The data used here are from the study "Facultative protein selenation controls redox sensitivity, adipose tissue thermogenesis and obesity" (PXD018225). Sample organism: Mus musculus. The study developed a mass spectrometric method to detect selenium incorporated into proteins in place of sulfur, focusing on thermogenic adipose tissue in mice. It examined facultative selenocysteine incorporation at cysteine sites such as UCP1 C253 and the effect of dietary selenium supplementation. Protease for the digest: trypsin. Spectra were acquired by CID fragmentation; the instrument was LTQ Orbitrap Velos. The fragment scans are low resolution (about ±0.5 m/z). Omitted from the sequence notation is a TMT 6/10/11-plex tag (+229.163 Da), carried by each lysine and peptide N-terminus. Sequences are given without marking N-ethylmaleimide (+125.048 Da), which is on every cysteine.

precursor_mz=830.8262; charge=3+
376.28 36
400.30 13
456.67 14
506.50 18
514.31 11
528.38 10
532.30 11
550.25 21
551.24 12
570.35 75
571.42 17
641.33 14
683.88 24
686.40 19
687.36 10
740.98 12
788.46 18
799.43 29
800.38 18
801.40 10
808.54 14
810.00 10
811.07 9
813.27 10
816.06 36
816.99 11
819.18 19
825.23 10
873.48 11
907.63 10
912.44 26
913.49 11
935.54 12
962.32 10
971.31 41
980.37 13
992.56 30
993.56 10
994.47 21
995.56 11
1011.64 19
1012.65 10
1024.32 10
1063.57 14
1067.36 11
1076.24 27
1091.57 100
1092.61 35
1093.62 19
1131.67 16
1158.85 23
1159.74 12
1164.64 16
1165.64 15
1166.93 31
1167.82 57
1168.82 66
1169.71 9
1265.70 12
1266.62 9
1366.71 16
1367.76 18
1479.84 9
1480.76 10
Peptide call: GASSPGILVLTTGLSKPFMR (0.99)
Mods: only the fixed ones; Precursor error: +4.9 ppm; Share of listed intensity explained: 31%; Bond coverage: 13 of 19; Order not shown by the fragments: G1-A2, P5-G6, G13-L14, P17-M19
Fragment ions: 514.31 [b4-18]; 532.30 [b4]; 550.25 [y4]; 686.40 [b6]; 687.36 [b6 13C]; 799.43 [b7]; 800.38 [b7 13C]; 907.63 [y5]; 912.44 [b8]; 913.49 [b8 13C]; 962.32 [b16-18^2]; 971.31 [b16^2]; 980.37 [y16^2]; 994.47 [y6]; 995.56 [y6 13C]; 1011.64 [b9]; 1012.65 [b9 13C]; 1067.36 [y18^2]; 1158.85 [b19^2]; 1164.64 [y8]; 1265.70 [y9]; 1266.62 [y9 13C]; 1366.71 [y10]; 1479.84 [y11]; 1480.76 [y11 13C]